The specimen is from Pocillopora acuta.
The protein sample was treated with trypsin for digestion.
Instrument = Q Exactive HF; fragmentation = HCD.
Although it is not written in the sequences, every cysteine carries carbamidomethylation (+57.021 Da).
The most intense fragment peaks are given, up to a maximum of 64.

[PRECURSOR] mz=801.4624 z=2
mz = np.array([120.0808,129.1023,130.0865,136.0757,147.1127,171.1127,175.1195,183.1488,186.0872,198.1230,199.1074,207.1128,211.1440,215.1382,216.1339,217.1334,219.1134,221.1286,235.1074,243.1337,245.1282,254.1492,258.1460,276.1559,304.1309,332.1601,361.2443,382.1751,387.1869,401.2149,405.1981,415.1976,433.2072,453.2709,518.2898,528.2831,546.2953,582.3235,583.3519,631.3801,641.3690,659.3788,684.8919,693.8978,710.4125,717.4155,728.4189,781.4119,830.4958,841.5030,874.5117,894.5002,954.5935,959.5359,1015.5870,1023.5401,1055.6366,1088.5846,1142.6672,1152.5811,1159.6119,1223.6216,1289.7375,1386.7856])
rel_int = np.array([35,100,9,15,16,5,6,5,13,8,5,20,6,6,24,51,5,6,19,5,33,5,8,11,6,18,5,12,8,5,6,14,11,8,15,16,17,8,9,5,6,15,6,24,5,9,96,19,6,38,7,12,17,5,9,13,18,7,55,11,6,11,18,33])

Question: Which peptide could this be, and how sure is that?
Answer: SKPFSTIIPLLEEK
How sure: near certain, 99%

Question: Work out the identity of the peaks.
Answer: y1-H2O (129.1023), y6 (728.4189), y10 (1142.6672), int(PF-CO) (217.1334), y7 (841.5030), imm(F) (120.0808), y12 (1386.7856), int(PF) (245.1282), y12++ (693.8978), b2 (216.1339), int(FS-CO) (207.1128), int(FS) (235.1074), int(PFS) (332.1601), y11 (1289.7375), y9 (1055.6366), y8 (954.5935), int(PFSTI) (546.2953), y1 (147.1127), int(PFSTII) (659.3788), y2 (276.1559), int(PFST) (433.2072), y1-NH3 (130.0865), y2-H2O (258.1460), b2-H2O (198.1230), int(PLLE) (453.2709), y3-H2O (387.1869), b8 (874.5117), y12-H2O++ (684.8919), y3 (405.1981), int(TI) (215.1382), int(IP) (211.1440), y6-H2O (710.4125), int(IP-CO) (183.1488), b2-NH3 (199.1074), int(LE) (243.1337)

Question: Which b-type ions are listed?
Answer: b2 and b8.

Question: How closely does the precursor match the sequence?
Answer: Calculated m/z: 801.4611; error: +1.6 ppm.